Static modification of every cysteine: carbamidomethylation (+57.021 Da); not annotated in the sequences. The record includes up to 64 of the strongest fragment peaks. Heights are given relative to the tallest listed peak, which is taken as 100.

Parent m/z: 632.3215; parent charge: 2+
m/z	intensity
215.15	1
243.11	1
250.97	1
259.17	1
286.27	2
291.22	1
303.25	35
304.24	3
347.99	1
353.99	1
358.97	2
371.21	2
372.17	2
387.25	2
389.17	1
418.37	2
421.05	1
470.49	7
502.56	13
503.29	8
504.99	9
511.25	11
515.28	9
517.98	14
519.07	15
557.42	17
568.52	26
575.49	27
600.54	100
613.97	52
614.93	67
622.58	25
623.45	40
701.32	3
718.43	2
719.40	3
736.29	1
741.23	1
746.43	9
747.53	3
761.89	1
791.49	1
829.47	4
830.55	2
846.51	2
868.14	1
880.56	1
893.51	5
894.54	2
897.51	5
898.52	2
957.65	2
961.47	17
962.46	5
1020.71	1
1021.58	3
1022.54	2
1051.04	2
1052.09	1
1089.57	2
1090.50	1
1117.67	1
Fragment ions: [(303.25, "y5++"), (1021.58, "y8"), (511.25, "y8++"), (503.29, "b4"), (746.43, "b6"), (502.56, "y8-H2O++"), (623.45, "precursor-H2O++"), (747.53, "b6 isotope"), (1022.54, "y8 isotope")]
Top candidate: LEEMRSELTR (prob. 98%)
Formula: C51H90N16O19S
Theoretical neutral mass: 1262.6289 Da
Mass error: -0.3 ppm
Explained intensity: 21%
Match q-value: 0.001
Taxon: Saccharomyces cerevisiae
Residues whose order the peaks leave open: L1-E2, E3-M4, E7-R10

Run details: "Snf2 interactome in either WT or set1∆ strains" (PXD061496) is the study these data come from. The material is from Saccharomyces cerevisiae. Sample conditions: material: Snf2-GFP affinity purification; extract: GFP nanobody pull-down, in-gel trypsin digest. Protein digestion was performed with trypsin. Mass spectrometer: Orbitrap Fusion. The fragment scans are low resolution (about ±0.5 m/z).